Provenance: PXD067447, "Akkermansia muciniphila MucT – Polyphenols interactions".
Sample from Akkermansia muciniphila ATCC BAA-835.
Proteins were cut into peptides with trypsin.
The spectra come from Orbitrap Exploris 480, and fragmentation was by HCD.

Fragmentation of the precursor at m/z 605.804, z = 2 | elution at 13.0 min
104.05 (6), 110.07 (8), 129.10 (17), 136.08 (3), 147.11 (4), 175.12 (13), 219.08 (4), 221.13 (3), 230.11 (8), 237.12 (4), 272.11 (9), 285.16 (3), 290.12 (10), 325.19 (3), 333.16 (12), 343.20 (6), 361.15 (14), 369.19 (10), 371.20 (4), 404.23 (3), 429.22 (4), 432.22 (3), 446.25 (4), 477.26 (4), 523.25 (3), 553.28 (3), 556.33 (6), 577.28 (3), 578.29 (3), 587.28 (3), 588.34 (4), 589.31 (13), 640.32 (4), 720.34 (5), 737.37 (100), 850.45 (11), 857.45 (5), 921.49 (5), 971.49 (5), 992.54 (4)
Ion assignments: y7 (737.37); b4 (361.15); y1 (175.12); a4 (333.16); y8 (850.45); y7^2 (369.19); b3 (290.12); b3-18 (272.11); int SAA (230.11); Imm-H (110.07); Imm-M (104.05); int SAAL (343.20); y7-17 (720.34); y9 (921.49); y6 (640.32); b2 (219.08); y5 (553.28)
Plausible peptides: {"MSAALPSGSPHR": "99%"}
Molecular formula: C50H83N17O16S | Calculated monoisotopic mass: 1209.5924 Da | Bonds covered: 7 of 11 | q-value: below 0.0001 | Taxon: Akkermansia muciniphila | Measured neutral mass: 1209.593 Da | Stretches of unproven order: M1-S2, G8-H11